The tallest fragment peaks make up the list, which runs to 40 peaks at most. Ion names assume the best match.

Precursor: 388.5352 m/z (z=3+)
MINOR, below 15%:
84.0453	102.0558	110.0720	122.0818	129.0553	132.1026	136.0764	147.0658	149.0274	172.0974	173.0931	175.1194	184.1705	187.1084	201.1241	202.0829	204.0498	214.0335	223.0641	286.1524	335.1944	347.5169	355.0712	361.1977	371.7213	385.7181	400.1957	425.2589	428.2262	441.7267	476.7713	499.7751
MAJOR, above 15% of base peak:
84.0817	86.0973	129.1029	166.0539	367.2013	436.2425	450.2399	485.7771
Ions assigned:
ion	m/z
y1 +M(+15.99)	166.0539
b2 +RE	286.1524
b3 +N	400.1957
b5++ +IR	335.1944
b6++ +T	385.7181
b7++ +E	450.2399
b8++ +V	499.7751
y2-CH4SO	201.1241
b7-NH3++	441.7267
parent-CH4SO+++	367.2013
E-H2O immonium	84.0453
L/I immonium	86.0973
E immonium	102.0558
Best hit: RENIRTEVM(+15.99), secure
Modifications: oxidation on M9 | Elemental formula: C46H82N16O17S | Error: +6.3 ppm | Backbone bonds with an ion: 6 of 8 | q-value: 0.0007 | Protein: Guanidinoacetate N-methyltransferase (GAMT, Q14353) | Location: 204-212 | Species: Homo sapiens | Order not shown by the fragments: R1-E2, I4-R5

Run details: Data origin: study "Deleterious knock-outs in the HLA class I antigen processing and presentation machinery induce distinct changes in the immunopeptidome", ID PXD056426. Derived from Homo sapiens. The sample: strain: HAP1; material: cultured cells; extract: HLA class I immunopeptides (W6/32 immunoprecipitation). The peptides went into the measurement without being digested by a protease. Which instrument and fragmentation? Q Exactive HF and HCD.